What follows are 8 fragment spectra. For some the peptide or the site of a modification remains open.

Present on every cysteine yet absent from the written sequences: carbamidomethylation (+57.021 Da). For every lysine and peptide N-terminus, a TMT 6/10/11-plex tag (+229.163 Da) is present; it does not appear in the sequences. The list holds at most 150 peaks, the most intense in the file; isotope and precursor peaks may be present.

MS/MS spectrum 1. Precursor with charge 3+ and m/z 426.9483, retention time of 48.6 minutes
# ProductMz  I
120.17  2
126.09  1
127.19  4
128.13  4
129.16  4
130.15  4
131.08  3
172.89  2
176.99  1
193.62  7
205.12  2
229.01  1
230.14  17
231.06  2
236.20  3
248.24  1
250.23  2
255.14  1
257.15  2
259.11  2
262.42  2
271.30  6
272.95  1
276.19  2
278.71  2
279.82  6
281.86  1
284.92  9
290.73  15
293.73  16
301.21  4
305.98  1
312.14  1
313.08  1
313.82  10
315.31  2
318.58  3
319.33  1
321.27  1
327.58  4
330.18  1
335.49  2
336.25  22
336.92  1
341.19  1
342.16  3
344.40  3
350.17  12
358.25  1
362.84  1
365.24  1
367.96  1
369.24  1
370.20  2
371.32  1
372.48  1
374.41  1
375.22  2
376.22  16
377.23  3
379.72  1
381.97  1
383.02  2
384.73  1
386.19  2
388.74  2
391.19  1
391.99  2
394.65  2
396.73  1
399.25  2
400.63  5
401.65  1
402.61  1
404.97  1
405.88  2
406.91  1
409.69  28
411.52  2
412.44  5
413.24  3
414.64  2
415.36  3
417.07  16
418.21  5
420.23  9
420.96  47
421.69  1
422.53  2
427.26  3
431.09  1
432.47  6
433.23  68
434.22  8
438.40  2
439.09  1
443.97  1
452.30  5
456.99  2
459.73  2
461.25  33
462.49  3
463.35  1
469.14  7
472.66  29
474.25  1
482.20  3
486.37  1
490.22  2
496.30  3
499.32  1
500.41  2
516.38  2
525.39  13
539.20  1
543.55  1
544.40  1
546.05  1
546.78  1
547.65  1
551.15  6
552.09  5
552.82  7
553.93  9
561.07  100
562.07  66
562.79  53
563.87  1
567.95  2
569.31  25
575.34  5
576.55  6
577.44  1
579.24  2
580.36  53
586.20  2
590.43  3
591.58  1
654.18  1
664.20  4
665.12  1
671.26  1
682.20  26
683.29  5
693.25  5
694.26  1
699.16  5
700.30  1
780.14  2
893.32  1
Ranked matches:
1. RLSIFGK (prob. 0.98)
Molecular formula: C54[13C]8H105N13[15N]2O13; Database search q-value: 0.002; Precursor neutral mass: 1277.823 Da
What each peak is: y3^2+ = 290.73, b3^2+ = 293.73, b4^2+ = 350.17, y1 = 376.22, y1 isotope = 377.23, prec-H2O^3+ = 420.96, y2 = 433.23, y2 isotope = 434.22, b6^2+ = 452.30, b3-NH3 = 569.31, y3 = 580.36

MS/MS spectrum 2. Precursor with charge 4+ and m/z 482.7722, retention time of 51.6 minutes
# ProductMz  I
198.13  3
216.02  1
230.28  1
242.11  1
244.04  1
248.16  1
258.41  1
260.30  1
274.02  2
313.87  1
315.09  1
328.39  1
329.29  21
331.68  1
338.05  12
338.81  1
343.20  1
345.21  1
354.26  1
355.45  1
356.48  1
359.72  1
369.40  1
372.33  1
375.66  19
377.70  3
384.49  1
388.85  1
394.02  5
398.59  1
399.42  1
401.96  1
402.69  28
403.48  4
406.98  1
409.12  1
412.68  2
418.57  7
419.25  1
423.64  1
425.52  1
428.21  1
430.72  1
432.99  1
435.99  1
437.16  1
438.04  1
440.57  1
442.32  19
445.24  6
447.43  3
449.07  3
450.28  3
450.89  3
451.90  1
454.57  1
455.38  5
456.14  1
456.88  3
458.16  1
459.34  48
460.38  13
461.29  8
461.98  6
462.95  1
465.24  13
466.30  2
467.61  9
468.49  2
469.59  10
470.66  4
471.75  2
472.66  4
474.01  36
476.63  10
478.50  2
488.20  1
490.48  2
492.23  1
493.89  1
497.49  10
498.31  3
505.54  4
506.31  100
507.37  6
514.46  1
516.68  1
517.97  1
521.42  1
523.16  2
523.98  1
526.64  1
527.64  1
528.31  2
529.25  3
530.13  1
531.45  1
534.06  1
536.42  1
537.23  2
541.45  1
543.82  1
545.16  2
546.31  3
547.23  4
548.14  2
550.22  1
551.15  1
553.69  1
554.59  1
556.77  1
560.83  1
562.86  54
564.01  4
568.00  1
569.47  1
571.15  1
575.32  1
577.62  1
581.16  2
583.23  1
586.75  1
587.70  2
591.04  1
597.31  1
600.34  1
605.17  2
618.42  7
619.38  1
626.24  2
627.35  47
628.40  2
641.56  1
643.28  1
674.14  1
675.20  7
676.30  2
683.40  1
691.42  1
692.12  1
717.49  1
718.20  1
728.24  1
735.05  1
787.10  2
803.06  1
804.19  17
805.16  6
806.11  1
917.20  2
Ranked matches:
1. VMSQEIQEQLHK (prob. 0.99)
Molecular formula: C78[13C]8H144N20[15N]2O25S; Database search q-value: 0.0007; Precursor neutral mass: 1927.060 Da
What each peak is: b1 = 329.29, y6^3+ or b4^2+ = 338.05, y7^3+ = 375.66, y4^2+ = 377.70, b5^2+ = 402.69, b2-H2O or y5^2+ = 442.32, b6^2+ = 459.34, y6-H2O^2+ = 497.49, y6^2+ = 506.31, b3-H2O = 529.25, b3-H2O isotope = 530.13, b3 = 547.23, b3 isotope = 548.14, y7^2+ = 562.86, y8^2+ = 627.35, b4 = 675.20, b4 isotope = 676.30, b5 = 804.19, b5 isotope = 805.16

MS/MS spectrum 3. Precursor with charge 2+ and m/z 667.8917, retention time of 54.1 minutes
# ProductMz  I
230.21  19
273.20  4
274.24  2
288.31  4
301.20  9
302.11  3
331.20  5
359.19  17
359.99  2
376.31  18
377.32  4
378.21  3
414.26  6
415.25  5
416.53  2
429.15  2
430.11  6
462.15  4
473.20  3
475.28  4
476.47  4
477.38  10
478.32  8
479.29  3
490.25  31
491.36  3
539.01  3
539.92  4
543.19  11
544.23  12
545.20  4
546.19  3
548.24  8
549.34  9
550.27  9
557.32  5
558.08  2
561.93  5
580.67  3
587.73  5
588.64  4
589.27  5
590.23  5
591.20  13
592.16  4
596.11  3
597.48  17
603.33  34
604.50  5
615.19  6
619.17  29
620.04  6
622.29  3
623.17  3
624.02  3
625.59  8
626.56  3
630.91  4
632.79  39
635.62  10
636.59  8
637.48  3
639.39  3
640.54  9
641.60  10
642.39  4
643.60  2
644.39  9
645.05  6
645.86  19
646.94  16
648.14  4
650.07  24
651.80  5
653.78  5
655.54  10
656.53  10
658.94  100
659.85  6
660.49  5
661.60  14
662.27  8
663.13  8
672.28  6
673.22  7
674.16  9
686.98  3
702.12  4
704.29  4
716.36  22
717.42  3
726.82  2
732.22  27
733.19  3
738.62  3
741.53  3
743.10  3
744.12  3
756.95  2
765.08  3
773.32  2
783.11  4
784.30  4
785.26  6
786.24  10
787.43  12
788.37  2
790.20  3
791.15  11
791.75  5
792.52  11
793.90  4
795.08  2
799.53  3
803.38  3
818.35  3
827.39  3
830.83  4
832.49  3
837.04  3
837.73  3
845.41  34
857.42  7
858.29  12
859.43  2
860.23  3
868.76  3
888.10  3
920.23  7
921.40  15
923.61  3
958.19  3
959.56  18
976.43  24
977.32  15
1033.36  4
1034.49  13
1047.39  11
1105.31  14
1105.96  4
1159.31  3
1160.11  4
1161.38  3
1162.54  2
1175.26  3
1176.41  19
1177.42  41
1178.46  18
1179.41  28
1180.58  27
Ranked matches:
1. EMEILNK (prob. 0.95)
Molecular formula: C53[13C]8H105N11[15N]2O17S; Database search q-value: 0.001; Precursor neutral mass: 1333.769 Da
What each peak is: a1 = 331.20, b1 = 359.19, y1 = 376.31, y1 isotope = 377.32, a2 = 462.15, y2 or b2 = 490.25, a3 = 591.20, y3 = 603.33, y3 isotope = 604.50, b3 = 619.17, b3 isotope = 620.04, prec-H2O^2+ = 658.94, y4 = 716.36, y4 isotope = 717.42, b4 = 732.22, b4 isotope = 733.19, y5 or b5 = 845.41, b6 or y6-NH3 = 959.56, y6 = 976.43, y6 isotope = 977.32

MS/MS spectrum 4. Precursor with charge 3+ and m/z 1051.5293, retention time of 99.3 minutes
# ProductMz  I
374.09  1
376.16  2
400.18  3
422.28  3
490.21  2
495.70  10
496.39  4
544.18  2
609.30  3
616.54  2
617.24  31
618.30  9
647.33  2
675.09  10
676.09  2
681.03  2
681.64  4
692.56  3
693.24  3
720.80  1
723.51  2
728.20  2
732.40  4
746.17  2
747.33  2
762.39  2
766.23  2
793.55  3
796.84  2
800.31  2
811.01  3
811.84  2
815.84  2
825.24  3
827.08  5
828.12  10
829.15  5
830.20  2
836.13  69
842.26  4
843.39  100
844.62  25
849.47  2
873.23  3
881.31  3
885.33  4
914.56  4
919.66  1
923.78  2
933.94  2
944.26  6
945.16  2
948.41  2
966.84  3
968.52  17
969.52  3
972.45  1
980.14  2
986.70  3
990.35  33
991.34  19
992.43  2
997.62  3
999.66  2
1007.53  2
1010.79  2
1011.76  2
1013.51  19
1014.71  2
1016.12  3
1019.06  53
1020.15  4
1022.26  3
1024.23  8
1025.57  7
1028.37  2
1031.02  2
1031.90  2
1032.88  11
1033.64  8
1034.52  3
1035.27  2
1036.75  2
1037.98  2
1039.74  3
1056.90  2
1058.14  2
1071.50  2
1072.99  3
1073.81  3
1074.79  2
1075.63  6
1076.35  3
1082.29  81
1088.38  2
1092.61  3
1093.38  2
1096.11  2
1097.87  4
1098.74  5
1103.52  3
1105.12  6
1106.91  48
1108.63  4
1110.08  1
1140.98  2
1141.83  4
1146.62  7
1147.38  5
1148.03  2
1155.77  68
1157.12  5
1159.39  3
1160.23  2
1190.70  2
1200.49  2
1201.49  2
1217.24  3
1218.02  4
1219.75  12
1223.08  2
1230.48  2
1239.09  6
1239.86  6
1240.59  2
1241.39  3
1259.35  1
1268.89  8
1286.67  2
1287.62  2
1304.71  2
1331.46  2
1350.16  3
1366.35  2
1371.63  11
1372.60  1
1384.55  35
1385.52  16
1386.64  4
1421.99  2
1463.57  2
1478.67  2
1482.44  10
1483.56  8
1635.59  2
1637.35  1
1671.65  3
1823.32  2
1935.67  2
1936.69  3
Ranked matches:
1. AVGSMPTAGS(ph)AGSVPENLNLFPEPGSK (prob. 0.50)
2. AVGSMPTAGSAGS(ph)VPENLNLFPEPGSK (prob. 0.40)
Precursor neutral mass: 3151.566 Da
What each peak is, taking the likeliest candidate: b2 = 400.18, y7^2+ = 495.70, b4 = 544.18, y4 = 617.24, y4 isotope = 618.30, b5 = 675.09, b5 isotope = 676.09, y13^2+ = 836.13, y6 = 843.39, b7 = 873.23, y14^2+ = 885.33, b8 = 944.26, b8 isotope = 945.16, b18^2+ = 968.52, y7 = 990.35, y7 isotope = 991.34, prec-H3PO4^3+ = 1019.06, b20-H3PO4^2+ = 1032.88, y18^2+ = 1076.35, b20^2+ = 1082.29, y8 = 1103.52, y19^2+ = 1105.12, b21-H3PO4^2+ = 1106.91, b21^2+ = 1155.77, b23-H3PO4^2+ = 1219.75, b23^2+ = 1268.89, b14-H3PO4 = 1384.55, b14-H3PO4 isotope = 1385.52, b14 = 1482.44, b14 isotope = 1483.56, b18 = 1935.67, b18 isotope = 1936.69

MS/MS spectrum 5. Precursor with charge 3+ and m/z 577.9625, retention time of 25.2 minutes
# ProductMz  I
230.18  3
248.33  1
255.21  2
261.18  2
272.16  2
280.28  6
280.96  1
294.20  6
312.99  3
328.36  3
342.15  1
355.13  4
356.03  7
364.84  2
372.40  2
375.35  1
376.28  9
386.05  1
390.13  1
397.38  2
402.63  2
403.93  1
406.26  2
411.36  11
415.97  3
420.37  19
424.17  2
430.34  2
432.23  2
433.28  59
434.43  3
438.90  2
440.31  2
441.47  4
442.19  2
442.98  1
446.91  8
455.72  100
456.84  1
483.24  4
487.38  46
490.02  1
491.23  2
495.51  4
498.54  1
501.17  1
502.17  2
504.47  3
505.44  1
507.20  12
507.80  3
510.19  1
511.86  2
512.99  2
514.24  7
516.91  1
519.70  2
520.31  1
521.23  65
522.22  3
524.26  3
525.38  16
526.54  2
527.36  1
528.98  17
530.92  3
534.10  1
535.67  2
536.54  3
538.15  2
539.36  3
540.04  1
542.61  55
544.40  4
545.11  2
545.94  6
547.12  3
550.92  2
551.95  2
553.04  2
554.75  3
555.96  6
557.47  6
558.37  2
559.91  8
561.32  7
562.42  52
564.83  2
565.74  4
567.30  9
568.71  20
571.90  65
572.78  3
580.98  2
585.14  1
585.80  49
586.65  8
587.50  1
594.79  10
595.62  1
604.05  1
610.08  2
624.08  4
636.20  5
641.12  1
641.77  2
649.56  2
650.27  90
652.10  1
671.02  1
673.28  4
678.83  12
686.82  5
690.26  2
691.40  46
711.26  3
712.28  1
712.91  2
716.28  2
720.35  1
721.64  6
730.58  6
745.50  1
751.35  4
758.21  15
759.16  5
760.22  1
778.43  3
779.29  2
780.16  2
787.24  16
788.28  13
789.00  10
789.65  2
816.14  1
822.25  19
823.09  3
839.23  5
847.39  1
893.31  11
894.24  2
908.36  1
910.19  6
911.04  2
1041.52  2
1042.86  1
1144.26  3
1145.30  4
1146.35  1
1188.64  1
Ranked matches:
1. QHESQAMEEGK (prob. 0.99)
Molecular formula: C66[13C]8H120N18[15N]2O25S; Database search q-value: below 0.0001; Precursor neutral mass: 1730.866 Da
What each peak is: y1 = 376.28, b5-H2O^2+ = 411.36, b5^2+ = 420.37, y2 = 433.28, y2 isotope = 434.43, b6^2+ = 455.72, b7^2+ = 521.23, y8^2+ = 554.75, y3 = 562.42, prec-H2O^3+ = 571.90, b8^2+ = 585.80, b9^2+ = 650.27, b10^2+ or y10-H2O^2+ = 678.83, y4 = 691.40, b4 = 711.26, b4 isotope = 712.28, y5 = 822.25, y5 isotope = 823.09, y6 = 893.31, y6 isotope = 894.24, b7 = 1041.52

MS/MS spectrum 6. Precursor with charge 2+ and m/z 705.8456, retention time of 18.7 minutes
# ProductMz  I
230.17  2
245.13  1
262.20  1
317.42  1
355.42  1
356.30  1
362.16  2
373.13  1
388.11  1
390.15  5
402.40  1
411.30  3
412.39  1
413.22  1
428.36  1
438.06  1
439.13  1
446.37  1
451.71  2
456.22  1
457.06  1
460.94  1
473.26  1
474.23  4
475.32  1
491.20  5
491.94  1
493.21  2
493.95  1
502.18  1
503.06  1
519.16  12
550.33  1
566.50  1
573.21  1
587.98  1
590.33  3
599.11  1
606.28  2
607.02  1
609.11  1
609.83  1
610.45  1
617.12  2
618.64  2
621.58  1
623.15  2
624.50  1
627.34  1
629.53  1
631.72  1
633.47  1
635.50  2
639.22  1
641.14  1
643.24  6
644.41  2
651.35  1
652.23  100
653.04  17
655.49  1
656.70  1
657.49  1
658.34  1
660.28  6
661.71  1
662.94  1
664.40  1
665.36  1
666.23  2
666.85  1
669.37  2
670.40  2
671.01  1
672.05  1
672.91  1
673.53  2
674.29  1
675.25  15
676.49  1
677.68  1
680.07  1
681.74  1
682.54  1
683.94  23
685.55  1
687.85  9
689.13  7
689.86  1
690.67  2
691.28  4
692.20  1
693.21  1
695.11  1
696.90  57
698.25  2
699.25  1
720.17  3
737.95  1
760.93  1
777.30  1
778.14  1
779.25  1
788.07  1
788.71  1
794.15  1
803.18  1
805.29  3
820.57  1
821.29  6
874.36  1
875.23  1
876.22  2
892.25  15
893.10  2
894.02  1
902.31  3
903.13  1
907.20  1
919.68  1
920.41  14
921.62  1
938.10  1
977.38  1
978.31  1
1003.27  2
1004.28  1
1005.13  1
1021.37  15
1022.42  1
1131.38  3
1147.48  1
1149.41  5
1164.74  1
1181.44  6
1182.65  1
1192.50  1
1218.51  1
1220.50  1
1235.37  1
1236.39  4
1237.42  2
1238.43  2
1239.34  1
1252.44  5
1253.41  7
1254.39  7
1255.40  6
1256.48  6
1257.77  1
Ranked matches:
1. CESNTVTQSR (prob. 0.99)
Molecular formula: C52[13C]4H96N17[15N]O22S; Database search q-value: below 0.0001; Precursor neutral mass: 1409.677 Da
What each peak is: a1 = 362.16, y4-NH3 = 474.23, y4-NH3 isotope = 475.32, b2 = 519.16, y5 = 590.33, y6 = 691.28, y6 isotope = 692.20, prec-H2O^2+ = 696.90, b4 = 720.17, y7 = 805.29, b5 = 821.29, y8 = 892.25, y8 isotope = 893.10, b6-H2O = 902.31, b6-H2O isotope = 903.13, b6 = 920.41, y9 or b7 = 1021.37, b8-H2O = 1131.38, b8 = 1149.41, b9 = 1236.39, b9 isotope = 1237.42

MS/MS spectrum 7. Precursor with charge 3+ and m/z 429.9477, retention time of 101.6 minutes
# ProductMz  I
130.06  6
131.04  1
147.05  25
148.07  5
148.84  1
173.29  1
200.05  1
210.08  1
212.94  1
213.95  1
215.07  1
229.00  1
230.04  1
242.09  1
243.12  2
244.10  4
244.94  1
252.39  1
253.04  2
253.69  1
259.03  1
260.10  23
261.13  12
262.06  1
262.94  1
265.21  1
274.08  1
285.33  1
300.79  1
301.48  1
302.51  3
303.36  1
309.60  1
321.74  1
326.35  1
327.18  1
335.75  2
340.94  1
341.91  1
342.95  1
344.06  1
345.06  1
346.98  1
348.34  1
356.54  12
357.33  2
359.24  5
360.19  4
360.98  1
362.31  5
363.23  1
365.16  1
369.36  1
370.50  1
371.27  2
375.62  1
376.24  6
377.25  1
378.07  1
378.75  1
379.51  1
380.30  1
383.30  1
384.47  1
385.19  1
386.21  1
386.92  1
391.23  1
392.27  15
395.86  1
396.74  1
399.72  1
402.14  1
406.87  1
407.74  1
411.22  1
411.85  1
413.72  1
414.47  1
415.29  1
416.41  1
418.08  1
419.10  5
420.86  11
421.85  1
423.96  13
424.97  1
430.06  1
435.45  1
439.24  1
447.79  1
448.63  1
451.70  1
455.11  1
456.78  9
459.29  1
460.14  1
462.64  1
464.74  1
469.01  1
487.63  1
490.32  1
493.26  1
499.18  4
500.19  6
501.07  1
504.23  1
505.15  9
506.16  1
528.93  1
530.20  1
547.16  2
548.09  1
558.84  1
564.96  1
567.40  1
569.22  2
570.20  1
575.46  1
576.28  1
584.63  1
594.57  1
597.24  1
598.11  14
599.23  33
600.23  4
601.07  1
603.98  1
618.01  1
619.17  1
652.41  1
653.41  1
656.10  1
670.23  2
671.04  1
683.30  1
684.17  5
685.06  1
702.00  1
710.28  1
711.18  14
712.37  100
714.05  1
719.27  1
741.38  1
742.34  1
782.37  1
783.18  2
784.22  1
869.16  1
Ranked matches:
1. LILDVEK (prob. 0.90)
Molecular formula: C54[13C]8H108N10[15N]2O16; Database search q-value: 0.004; Precursor neutral mass: 1286.821 Da
What each peak is: y2^2+ = 253.04, y1-NH3 = 359.24, y1 = 376.24, y1 isotope = 377.25, b5^2+ = 392.27, prec-H2O^3+ = 423.96, b6^2+ = 456.78, y2 = 505.15, y2 isotope = 506.16, b4 = 684.17, b4 isotope = 685.06

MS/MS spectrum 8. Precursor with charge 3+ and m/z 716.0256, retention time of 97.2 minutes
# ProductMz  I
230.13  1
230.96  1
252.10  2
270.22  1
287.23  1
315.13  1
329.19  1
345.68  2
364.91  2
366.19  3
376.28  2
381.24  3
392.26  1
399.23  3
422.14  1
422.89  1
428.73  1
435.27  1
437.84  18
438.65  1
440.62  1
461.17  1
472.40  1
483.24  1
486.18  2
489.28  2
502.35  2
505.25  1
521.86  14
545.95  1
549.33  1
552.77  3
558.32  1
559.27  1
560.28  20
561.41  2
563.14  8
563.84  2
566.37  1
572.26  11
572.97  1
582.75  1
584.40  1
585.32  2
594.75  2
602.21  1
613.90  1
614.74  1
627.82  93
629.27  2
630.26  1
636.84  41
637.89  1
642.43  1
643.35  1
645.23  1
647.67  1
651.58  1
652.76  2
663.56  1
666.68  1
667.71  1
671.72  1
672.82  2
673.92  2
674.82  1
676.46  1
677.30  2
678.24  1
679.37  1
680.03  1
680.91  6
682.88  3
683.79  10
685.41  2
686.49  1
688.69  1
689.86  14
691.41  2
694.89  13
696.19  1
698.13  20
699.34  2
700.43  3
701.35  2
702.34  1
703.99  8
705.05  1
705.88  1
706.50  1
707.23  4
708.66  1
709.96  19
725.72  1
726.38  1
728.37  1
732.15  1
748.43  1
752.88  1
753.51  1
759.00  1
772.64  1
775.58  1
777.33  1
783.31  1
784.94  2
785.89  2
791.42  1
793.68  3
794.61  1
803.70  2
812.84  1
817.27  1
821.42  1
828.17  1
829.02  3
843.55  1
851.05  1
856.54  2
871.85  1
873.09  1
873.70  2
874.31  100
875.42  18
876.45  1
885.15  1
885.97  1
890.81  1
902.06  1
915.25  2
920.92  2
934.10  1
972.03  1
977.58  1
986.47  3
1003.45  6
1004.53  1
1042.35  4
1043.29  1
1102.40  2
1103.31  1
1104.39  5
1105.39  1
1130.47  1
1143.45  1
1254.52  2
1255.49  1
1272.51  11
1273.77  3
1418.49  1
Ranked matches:
1. ACVPGCPATEPSPASFLR (prob. 0.90)
Molecular formula: C90[13C]4H149N24[15N]O28S2; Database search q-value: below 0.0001; Precursor neutral mass: 2145.055 Da
What each peak is: y8^2+ or b6^2+ = 437.84, b8^2+ = 521.86, y10^2+ = 552.77, b3 = 560.28, b3 isotope = 561.41, b9-H2O^2+ = 563.14, b9^2+ = 572.26, b10-H2O^2+ or y12-H2O^2+ = 627.82, a4 = 629.27, y12^2+ or b10^2+ = 636.84, b11^2+ = 685.41, prec-H2O^3+ = 709.96, y15^2+ = 793.68, y8 or b6 = 874.31, y9 = 1003.45, y9 isotope = 1004.53, b8 = 1042.35, b8 isotope = 1043.29, y10 = 1104.39, y10 isotope = 1105.39, y12 or b10 = 1272.51

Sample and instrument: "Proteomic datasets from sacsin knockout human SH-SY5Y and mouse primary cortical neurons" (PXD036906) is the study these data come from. organism=Mus musculus. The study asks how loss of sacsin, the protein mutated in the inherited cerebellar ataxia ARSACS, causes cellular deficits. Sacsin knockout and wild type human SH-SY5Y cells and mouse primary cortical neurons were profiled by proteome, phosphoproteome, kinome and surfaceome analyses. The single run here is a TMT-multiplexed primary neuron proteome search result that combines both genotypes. Protease: trypsin. Which fragmentation method? CID. Fragment m/z values are accurate only to about 0.5.